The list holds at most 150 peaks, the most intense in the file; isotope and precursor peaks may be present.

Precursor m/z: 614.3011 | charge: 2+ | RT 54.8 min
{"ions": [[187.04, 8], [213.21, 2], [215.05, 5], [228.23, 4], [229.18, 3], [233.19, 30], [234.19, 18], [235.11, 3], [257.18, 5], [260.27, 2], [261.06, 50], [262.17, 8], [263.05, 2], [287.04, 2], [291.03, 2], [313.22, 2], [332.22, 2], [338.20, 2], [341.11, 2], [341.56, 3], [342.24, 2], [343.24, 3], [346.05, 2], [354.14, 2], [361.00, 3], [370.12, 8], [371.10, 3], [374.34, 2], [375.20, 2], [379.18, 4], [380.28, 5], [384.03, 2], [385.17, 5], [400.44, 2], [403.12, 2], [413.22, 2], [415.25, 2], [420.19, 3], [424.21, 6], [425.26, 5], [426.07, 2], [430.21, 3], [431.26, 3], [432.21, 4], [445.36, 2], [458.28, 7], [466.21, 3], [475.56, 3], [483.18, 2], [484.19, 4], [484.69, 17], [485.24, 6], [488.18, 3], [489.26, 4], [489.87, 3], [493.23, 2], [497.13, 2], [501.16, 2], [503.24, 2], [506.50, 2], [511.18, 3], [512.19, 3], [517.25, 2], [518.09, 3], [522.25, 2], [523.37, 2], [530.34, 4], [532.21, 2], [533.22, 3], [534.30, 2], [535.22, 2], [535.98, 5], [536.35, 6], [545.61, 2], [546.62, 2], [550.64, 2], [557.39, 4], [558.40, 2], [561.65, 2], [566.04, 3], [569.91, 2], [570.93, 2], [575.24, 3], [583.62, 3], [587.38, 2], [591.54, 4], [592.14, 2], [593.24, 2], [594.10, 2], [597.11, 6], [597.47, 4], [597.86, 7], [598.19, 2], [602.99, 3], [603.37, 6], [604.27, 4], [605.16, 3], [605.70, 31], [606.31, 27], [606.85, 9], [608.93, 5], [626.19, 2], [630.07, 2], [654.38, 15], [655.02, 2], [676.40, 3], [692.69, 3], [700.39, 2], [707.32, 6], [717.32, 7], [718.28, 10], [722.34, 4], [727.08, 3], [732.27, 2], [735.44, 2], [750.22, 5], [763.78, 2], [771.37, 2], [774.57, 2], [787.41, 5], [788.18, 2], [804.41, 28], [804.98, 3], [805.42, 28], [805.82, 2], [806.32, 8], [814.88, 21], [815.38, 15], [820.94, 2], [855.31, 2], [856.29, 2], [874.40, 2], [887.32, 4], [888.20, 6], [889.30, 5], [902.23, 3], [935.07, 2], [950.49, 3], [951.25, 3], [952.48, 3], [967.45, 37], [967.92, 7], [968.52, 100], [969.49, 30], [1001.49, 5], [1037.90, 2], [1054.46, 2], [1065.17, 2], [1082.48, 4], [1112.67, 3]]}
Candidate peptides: {"FLYSNDNNIK": "high, 99%"}
Elemental formula: C55H82N14O18 | Calculated monoisotopic mass: 1226.5932 Da | Precursor error: -4.5 ppm | Matched intensity: 40% | Backbone bonds with an ion: 7 of 9 | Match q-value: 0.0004 | Source protein: 26S proteasome non-ATPase regulatory subunit 2 homolog (AB1Y20_005134, A0AB34J3F8) | Species: Prymnesium parvum | Stretches of unproven order: F1-L2, I9-K10
Peaks accounted for:
y_3 374.34
y_4 488.18
y_5 603.37
y_6 717.32
y_7 804.41
y_8 967.45
y_8(2+) 484.69
b_2 261.06
b_3 424.21
b_4 511.18
b_8 968.52
b_6-18 722.34
a_2 233.19
prec-18(2+) 605.70
b_8 iso1 969.49

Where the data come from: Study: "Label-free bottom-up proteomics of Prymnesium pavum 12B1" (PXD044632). Source organism: Prymnesium parvum. The sample: strain: 12B1; material: lyophilized cell pellet; extract: tryptic peptides (urea/SDS lysate). Digested with trypsin. Acquisition: CID on Orbitrap Fusion. Low-resolution MS/MS; allow 0.5 m/z on fragment masses.